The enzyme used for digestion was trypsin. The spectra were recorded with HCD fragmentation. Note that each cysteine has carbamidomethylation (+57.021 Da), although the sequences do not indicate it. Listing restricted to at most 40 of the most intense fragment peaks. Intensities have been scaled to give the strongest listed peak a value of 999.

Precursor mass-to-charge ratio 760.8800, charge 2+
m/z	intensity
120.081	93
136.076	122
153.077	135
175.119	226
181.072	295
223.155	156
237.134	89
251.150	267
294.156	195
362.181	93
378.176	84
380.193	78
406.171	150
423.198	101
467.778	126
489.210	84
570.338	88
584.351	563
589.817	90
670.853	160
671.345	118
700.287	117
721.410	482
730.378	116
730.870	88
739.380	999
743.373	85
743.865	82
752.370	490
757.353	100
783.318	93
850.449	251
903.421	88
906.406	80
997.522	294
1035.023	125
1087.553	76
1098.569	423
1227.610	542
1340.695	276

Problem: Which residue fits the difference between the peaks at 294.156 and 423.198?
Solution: The spacing comes out at 129.042. That corresponds to glutamate (E), residue mass 129.043.

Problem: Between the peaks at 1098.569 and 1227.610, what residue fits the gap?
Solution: For a gap of 129.041, the match is glutamate (E), with residue mass 129.043.

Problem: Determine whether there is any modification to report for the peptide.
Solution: Yes, list carbamylation on the N-terminus.

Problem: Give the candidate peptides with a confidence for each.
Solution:
  [+43.0058]-HLETFEHPNVVR (probable, 90%)

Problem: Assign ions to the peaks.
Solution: 120.08 = imm. F, 153.08 = a1, 175.12 = y1, 181.07 = b1, 294.16 = b2, 423.20 = b3, 584.35 = y5, 670.85 = y11++, 721.41 = y6, 752.37 = p-NH3++, 850.45 = y7, 997.52 = y8, 1098.57 = y9, 1227.61 = y10, 1340.70 = y11

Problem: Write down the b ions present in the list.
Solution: b1, b2 and b3.

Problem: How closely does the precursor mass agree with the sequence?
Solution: The calculated value is m/z 760.8839, and the resulting error is -5.1 ppm.

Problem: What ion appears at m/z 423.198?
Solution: m/z 423.198 is b3: the first 3 residues (HLE), charge 1+.